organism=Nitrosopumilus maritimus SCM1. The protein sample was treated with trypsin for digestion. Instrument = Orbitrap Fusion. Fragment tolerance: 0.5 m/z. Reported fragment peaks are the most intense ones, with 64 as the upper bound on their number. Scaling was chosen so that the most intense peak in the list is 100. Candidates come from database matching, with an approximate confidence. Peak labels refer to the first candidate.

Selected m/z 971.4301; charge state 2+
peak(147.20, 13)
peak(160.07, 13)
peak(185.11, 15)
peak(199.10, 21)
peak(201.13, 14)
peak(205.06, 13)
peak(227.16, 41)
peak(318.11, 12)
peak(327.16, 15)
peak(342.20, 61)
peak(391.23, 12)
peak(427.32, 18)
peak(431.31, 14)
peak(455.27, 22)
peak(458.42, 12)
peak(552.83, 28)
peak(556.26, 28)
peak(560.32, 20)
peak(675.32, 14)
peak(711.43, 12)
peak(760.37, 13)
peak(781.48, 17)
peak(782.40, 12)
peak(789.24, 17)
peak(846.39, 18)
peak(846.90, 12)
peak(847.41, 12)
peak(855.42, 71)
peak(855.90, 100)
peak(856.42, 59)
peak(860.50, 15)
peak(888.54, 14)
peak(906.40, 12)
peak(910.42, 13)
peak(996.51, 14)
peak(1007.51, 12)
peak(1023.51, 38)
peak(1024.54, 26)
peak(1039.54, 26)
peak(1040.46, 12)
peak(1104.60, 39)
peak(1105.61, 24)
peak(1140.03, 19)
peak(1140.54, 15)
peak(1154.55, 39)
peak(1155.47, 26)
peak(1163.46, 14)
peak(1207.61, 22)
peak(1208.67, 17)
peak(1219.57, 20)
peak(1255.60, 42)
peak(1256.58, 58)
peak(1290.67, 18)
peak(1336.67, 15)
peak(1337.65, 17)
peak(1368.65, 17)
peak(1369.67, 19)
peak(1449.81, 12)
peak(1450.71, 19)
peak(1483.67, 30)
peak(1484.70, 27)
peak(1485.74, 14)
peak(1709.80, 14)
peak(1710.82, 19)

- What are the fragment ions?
  147.20 y1 +K | 391.23 y3 +ML | 781.48 y6 +FNE | 910.42 y7 +E | 1039.54 y8 +E | 1154.55 y9 +D | 1255.60 y10 +T | 1368.65 y11 +L | 1483.67 y12 +D | 1709.80 y14 +PE | 855.42 y14(2+) | 556.26 b5-H2O | 1290.67 b11-H2O | 205.06 a2 | 431.31 a4 | 760.37 a7 | 1040.46 y8 iso1 | 1155.47 y9 iso1 | 1484.70 y12 iso1

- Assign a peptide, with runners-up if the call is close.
  MTPEDLTDEEFNEMLK
ID confidence: confident, 99%